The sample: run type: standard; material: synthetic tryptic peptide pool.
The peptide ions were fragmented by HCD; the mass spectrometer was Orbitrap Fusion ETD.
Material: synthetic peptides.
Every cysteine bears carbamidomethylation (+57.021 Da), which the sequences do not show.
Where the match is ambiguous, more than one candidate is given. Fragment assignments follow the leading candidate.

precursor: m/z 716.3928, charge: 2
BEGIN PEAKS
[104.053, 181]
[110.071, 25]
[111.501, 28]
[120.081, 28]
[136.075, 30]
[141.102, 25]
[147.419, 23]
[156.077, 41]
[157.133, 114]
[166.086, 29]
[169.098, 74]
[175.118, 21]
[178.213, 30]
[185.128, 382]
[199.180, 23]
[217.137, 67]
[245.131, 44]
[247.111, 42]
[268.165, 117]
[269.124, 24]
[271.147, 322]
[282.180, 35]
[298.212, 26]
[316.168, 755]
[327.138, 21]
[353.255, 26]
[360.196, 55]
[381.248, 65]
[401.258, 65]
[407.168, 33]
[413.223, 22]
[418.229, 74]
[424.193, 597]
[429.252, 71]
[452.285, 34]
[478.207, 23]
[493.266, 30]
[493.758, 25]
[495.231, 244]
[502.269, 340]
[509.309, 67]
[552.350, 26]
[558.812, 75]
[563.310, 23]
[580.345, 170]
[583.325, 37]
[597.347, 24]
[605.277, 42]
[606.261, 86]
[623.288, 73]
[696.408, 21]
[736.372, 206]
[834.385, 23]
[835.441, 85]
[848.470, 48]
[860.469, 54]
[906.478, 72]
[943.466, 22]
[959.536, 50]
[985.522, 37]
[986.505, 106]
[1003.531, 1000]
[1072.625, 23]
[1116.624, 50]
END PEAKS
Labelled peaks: 156.08 = y1; 327.14 = y3; 424.19 = y4; 495.23 = y5; 623.29 = y6; 736.37 = y7; 835.44 = y8; 906.48 = y9; 1003.53 = y10; 502.27 = y10²⁺; 1116.62 = y11; 558.81 = y11²⁺; 185.13 = b2; 316.17 = b3; 429.25 = b4; 597.35 = b6; 696.41 = b7; 407.17 = y4-NH3; 478.21 = y5-NH3; 606.26 = y6-NH3; 986.51 = y10-NH3; 493.76 = y10-NH3²⁺; 157.13 = a2; 401.26 = a4; 141.10 = internal PA-CO; 169.10 = internal PA; 217.14 = internal LM-CO; 245.13 = internal LM; 268.17 = internal PAV; 269.12 = internal PGN; 282.18 = internal LPA; 381.25 = internal LPAV; 413.22 = internal MLPA; 509.31 = internal PAVLQ; 580.35 = internal PAVLQA; 104.05 = Imm-M; 110.07 = Imm-H
Best hit: ALMLPAVLQAPGNH
ID confidence: 99%
Other candidates: none in contention
Elemental formula: C64H106N18O17S
Precursor mass error: +0.4 ppm
Observed mass: 1430.771 Da
Specificity: one end was not made by the enzyme